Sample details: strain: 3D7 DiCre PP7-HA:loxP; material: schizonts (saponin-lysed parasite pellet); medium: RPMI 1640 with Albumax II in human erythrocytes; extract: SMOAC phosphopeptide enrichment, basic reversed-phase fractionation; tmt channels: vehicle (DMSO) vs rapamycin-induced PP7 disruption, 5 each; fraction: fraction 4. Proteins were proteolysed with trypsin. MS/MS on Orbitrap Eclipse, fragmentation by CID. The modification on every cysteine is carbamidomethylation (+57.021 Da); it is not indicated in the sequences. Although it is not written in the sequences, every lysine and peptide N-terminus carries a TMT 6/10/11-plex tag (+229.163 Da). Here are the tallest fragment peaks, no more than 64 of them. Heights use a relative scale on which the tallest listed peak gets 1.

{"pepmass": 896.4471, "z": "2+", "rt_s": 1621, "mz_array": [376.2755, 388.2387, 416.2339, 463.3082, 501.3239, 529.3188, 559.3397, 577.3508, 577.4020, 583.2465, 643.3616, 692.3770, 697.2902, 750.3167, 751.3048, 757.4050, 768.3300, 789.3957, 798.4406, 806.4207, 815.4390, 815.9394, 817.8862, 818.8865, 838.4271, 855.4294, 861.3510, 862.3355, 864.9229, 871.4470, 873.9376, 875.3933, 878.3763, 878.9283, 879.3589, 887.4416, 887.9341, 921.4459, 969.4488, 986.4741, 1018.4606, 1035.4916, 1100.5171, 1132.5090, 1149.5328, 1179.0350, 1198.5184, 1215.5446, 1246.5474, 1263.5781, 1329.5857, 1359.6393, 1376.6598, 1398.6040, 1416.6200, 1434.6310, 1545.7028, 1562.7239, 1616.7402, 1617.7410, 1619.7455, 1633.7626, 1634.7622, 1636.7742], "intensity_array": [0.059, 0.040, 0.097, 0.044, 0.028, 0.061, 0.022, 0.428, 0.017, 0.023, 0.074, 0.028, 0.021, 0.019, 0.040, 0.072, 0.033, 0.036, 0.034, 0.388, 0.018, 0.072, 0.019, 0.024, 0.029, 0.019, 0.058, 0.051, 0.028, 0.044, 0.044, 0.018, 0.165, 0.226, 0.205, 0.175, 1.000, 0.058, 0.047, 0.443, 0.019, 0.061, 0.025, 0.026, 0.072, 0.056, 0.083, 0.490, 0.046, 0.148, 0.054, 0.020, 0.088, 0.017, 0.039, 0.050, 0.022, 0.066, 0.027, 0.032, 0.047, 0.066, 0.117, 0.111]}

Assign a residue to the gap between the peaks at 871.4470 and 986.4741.
The match is aspartate (D): gap 115.0271, residue mass 115.0269.

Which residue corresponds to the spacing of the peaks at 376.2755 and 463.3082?
Between the peaks lies a gap of 87.0327, matching serine (S), for which the residue mass is 87.0320.

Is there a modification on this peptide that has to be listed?
No, there is none to report.

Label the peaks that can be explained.
* 376.2755 = y1 +K
* 463.3082 = y2 +S
* 577.3508 = y3 +N
* 692.3770 = y4 +D
* 806.4207 = y5 +N
* 921.4459 = y6 +D
* 1035.4916 = y7 +N
* 1149.5328 = y8 +N
* 1263.5781 = y9 +N
* 1376.6598 = y10 +I
* 416.2339 = b2 +GE
* 529.3188 = b3 +I
* 643.3616 = b4 +N
* 757.4050 = b5 +N
* 871.4470 = b6 +N
* 986.4741 = b7 +D
* 1100.5171 = b8 +N
* 1215.5446 = b9 +D
* 1329.5857 = b10 +N
* 1416.6200 = b11 +S
* 559.3397 = y3-H2O
* 789.3957 = y5-NH3
* 1018.4606 = y7-NH3
* 1132.5090 = y8-NH3
* 1246.5474 = y9-NH3
* 1359.6393 = y10-NH3
* 969.4488 = b7-NH3
* 1198.5184 = b9-NH3
* 1398.6040 = b11-H2O
* 388.2387 = a2
* 501.3239 = a3
* 887.4416 = p-H2O^2
* 887.9341 = p-NH3^2

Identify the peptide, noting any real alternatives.
GEINNNDNDNSK (0.99)

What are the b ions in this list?
b2, b3, b4, b5, b6, b7, b8, b9, b10 and b11.

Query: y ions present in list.
y1, y2, y3, y4, y5, y6, y7, y8, y9 and y10.